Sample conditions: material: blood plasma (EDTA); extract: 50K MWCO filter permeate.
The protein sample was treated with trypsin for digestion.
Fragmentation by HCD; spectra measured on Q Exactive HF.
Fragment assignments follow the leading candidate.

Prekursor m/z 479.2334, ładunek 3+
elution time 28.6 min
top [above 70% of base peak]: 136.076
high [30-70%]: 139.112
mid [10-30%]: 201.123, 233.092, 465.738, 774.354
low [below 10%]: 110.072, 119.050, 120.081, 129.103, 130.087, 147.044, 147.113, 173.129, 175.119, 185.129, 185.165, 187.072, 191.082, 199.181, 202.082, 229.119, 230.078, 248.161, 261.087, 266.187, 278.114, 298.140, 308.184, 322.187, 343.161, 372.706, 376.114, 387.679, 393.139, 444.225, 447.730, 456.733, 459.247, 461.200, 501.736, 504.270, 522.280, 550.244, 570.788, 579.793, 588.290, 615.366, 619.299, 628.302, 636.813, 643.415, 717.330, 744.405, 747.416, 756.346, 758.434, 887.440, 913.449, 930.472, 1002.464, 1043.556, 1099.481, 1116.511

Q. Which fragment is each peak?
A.
175.119 y1
322.187 y2
459.247 y3
588.290 y4
717.330 y5
774.354 y6
387.679 y6^2
887.440 y7
444.225 y7^2
1002.464 y8
501.736 y8^2
1116.511 y9
756.346 y6-H2O
1099.481 y9-NH3
550.244 y9-NH3^2
187.072 GE internal
201.123 DL-CO internal
202.082 ND-CO internal
229.119 DL internal
230.078 ND internal
278.114 YN internal
343.161 NDL internal
393.139 YND internal
110.072 imm H
120.081 imm F
136.076 imm Y

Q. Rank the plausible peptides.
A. RYNDLGEEHFR, 0.90

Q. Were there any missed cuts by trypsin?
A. Missed sites: 1, after R1.

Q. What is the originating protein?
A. Albumin (ALB, A0A452QRW5, Ursus americanus), residues 34 to 44; it is shared, with other genes numbering 1.

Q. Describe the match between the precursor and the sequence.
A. The error is +10.0 ppm, given a calculated m/z of 479.2286.

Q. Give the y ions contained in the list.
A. y1, y2, y3, y4, y5, y6, y7, y8 and y9.